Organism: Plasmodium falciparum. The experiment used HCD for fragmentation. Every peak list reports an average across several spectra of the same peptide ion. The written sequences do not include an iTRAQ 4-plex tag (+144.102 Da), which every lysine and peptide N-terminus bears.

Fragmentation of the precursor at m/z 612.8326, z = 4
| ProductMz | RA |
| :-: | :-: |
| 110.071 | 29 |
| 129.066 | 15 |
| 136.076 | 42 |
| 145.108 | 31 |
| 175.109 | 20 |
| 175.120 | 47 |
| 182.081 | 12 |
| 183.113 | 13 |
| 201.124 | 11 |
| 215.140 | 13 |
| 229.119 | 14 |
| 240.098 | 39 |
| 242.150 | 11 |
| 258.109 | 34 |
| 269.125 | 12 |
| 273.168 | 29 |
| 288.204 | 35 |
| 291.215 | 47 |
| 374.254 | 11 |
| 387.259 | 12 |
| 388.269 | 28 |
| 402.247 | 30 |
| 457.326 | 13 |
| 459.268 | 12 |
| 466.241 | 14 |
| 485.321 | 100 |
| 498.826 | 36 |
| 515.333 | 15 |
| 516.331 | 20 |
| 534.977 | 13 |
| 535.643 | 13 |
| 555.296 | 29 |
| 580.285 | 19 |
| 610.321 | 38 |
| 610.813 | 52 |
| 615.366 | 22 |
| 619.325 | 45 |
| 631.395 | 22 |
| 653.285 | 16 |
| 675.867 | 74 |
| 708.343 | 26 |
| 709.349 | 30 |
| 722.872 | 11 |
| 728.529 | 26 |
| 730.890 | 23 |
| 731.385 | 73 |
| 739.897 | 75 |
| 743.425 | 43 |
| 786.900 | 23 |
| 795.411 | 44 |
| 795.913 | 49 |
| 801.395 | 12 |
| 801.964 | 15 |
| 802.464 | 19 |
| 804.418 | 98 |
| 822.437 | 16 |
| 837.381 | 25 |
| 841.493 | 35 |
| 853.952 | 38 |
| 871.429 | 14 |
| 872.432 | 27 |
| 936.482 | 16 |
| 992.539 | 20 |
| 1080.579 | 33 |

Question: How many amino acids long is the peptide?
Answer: Its length is 17 residues.

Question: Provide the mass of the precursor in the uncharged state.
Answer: 2447.301 Da; that is (m/z − 1.00728) times 4.

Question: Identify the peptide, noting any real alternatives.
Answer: QLVEQVEQIQKEQNYQR
Probability correct: 99%

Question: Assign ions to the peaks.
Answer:
m/z 485.321: b(3)
m/z 804.418: y(11) 2+
m/z 739.897: y(10) 2+
m/z 675.867: y(9) 2+
m/z 731.385: y(10)-NH3 2+
m/z 610.813: y(8)-NH3 2+
m/z 795.913: y(11)-NH3 2+
m/z 175.120: y(1)
m/z 619.325: y(8) 2+
m/z 795.411: y(11)-H2O 2+
m/z 136.076: imm Y
m/z 240.098: int(EQ-H2O)
m/z 610.321: y(8)-H2O 2+
m/z 853.952: y(12) 2+
m/z 841.493: b(6)
m/z 258.109: int(EQ)
m/z 1080.579: b(8)-H2O
m/z 145.108: cleaved tag
m/z 402.247: int(KE)
m/z 273.168: b(1)
m/z 555.296: y(7) 2+
m/z 708.343: y(5)
m/z 837.381: y(6)
m/z 730.890: y(10)-H2O 2+
m/z 580.285: y(4)
m/z 466.241: y(3)
m/z 229.119: int(VE)
m/z 457.326: a(3)
m/z 201.124: int(VE-CO)
m/z 374.254: int(KE-CO)
m/z 242.150: int(QI)

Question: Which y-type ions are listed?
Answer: y1, y3, y4, y5, y6, y7, y8, y9, y10, y11 and y12.

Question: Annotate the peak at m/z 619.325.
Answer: The peak at m/z 619.325 belongs to y(8) 2+, i.e. the last 8 residues (QKEQNYQR), charge 2+.

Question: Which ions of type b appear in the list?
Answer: b1, b3 and b6.